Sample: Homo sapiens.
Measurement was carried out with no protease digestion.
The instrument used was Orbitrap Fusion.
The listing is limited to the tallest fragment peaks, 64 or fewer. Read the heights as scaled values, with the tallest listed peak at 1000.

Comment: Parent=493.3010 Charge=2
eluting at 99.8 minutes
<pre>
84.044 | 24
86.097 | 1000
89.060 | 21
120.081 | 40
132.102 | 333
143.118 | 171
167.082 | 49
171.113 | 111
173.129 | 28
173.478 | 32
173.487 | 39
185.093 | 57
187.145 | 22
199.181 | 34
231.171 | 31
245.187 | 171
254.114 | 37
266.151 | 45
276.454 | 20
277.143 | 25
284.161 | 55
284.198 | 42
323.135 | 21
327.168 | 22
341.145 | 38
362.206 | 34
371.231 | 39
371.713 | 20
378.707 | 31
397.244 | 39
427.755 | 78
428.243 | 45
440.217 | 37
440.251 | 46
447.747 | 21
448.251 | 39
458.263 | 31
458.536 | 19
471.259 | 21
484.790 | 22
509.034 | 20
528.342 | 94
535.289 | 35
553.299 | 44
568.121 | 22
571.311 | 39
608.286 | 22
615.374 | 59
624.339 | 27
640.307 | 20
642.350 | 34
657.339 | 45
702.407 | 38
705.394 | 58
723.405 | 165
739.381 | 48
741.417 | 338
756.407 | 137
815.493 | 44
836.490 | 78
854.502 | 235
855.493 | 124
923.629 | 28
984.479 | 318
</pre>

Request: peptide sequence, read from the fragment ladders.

The 2+ precursor ion, m/z 493.3010, has neutral mass 984.587 Da.

Take water plus a proton (19.018) as the start and read the y series from the C-terminus:
y1 132.102: +113.084 = L/I
y2 245.187: +113.085 = L/I
y(n) 528.342: +283.155 = a gap, left open
y(n) 615.374: +87.032 = S
y(n) 702.407: +87.033 = S
y(n) 815.493: +113.086 = L/I
Delta mass, final y ion to intact peptide (MH+): 170.10 = perhaps A + V, or G + L/I (order unknown)

b ladder from the N-terminus, baseline proton = 1.007:
b2 171.113: +170.106 = perhaps A + V, or G + L/I (order unknown)
b3 284.198: +113.085 = L/I
b4 371.231: +87.033 = S
b5 458.263: +87.032 = S
b7 642.350: +184.087 = perhaps P + S (order unknown)
b8 741.417: +99.067 = V
b9 854.502: +113.085 = L/I
Interval from the last b ion to the full peptide (MH+ less H2O): 113.08 = L/I

Sequence with mass gaps: <170.106>LSS<184.087>VLL. L stands for leucine or isoleucine, which have the same mass.

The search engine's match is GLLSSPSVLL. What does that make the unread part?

GL accounts for the 170.106 gap (calc. 170.106).
PS accounts for the 184.087 gap (calc. 184.085).
Calculated mass 984.586 Da; observed 984.587 Da.

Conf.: 0.99
Annotation:
Imm-L/I: 86.097
b8: 741.417
y1: 132.102
b9: 854.502
y2: 245.187
a2: 143.118
b8-H2O: 723.405
b2: 171.113
y5: 528.342
b9-H2O: 836.490
y6: 615.374
internal SP: 185.093
internal PSV: 284.161
internal SP-H2O: 167.082
b5-H2O: 440.251
internal PSV-H2O: 266.151
y8: 815.493
b3: 284.198
b4: 371.231
internal PSVL: 397.244
y7: 702.407
b7: 642.350
b5: 458.263
b7-H2O: 624.339
parent-NH3^2+: 484.790